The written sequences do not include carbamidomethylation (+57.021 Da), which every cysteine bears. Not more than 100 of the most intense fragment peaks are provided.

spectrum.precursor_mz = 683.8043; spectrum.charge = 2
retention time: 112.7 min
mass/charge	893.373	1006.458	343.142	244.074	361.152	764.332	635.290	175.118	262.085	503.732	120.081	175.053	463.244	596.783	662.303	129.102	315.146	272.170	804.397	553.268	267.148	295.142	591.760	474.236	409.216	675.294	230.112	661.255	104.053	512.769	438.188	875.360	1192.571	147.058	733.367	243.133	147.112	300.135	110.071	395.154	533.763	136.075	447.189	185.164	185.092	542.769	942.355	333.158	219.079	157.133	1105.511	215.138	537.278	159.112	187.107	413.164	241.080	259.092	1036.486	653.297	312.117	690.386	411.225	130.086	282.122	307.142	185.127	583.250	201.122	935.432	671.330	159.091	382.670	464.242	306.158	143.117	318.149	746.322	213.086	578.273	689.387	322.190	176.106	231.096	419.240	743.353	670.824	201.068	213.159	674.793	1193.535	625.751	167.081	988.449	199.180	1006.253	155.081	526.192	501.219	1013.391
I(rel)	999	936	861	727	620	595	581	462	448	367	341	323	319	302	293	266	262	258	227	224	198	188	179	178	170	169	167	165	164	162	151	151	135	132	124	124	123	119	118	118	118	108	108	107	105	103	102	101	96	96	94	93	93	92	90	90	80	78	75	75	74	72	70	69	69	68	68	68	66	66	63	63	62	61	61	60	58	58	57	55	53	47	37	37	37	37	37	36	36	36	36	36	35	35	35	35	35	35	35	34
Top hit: (+43.01)-MSVIEEGDCKR
Assignment confidence: 0.99
Modified residues: carbamylation on the N-terminus; Theoretical neutral mass: 1365.6017 Da; Intensity explained: 61%; Bonds covered: 9 of 10; From protein: Glycogen phosphorylase, brain form (PYGB, P11216); Residues: 429-439; Neutral mass: 1365.594 Da; Order taken from the database: C9-K10
Fragment matches: 893.373 is y7, 1006.458 is y8, 343.142 is b3-H2O, 244.074 is b2-H2O, 361.152 is b3, 764.332 is y6, 635.290 is y5, 175.118 is y1, 262.085 is b2, 503.732 is y8^2+, 175.053 is b1, 463.244 is y3, 596.783 is y10^2+, 553.268 is y9^2+, 474.236 is b4, 675.294 is prec-NH3^2+, 104.053 is imm M, 438.188 is y7-H2O^2+, 875.360 is y7-H2O, 147.058 is a1, 243.133 is int IE, 447.189 is y7^2+, 185.164 is int VI-CO, 333.158 is a3, 215.138 is int IE-CO, 159.112 is int SV-CO, 187.107 is int SV, 241.080 is int EE-H2O, 259.092 is int EE, 382.670 is y6^2+, 318.149 is y5^2+, 746.322 is y6-H2O, 578.273 is y4, 231.096 is int EE-CO, 213.159 is int VI, 988.449 is y8-H2O

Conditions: The material is from Homo sapiens. Experimental condition: material: glioblastoma cell line cells. Note that fragmentation was by HCD.